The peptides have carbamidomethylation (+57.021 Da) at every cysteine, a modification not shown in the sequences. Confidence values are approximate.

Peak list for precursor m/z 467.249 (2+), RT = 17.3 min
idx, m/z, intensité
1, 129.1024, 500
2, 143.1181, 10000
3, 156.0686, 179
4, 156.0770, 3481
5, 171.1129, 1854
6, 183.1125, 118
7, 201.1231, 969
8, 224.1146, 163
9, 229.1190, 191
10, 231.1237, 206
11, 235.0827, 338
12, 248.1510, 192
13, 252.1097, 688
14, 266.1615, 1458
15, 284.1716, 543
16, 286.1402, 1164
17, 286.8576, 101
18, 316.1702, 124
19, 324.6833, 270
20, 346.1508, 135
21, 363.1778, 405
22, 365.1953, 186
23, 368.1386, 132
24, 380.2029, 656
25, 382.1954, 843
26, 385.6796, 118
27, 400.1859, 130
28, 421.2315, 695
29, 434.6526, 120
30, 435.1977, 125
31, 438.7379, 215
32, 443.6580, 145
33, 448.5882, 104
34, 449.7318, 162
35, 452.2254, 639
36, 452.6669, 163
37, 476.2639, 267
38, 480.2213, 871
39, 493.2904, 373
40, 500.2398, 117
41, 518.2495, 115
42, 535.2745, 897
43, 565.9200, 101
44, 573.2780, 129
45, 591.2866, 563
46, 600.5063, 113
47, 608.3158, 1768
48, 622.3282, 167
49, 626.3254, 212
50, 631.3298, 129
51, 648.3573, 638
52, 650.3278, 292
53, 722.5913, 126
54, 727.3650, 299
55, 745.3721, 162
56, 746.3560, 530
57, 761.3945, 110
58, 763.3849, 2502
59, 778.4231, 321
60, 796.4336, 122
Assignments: 156.0770 y1, 284.1716 y2, 421.2315 y3, 535.2745 y4, 648.3573 y5, 324.6833 y5^2, 763.3849 y6, 382.1954 y6^2, 438.7379 y7^2, 171.1129 b2, 286.1402 b3, 650.3278 b6, 778.4231 b7, 266.1615 y2-18, 518.2495 y4-17, 631.3298 y5-17, 316.1702 y5-17^2, 745.3721 y6-18, 746.3560 y6-17, 761.3945 b7-17, 143.1181 a2, 622.3282 a6, 201.1231 int. ID-28, 224.1146 int. NH-28, 229.1190 int. ID, 252.1097 int. NH, 365.1953 int. INH, 380.2029 int. NHK, 480.2213 int. DINH, 493.2904 int. INHK
Proposed peptide: GIDINHKH
Confidence: 0.99
PTMs: none
Chemical formula: C40H64N14O12
Calculated mass: 932.4828 Da
Share of listed intensity explained: 80%
Bonds covered: 7 of 7
Specificity: one end was not made by the enzyme
Order not fixed by the main ion series: none

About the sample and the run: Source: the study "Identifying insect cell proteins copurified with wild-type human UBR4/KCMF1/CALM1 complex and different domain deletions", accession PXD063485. Taxon: Trichoplusia ni. Sample conditions: strain: High Five cells; material: purified recombinant human UBR4/KCMF1/CALM1 complex with copurified insect proteins; extract: HisTrap affinity and size-exclusion purification. Protein cleavage by Asp-N. MS2 spectra: HCD, acquired on Orbitrap Exploris 480.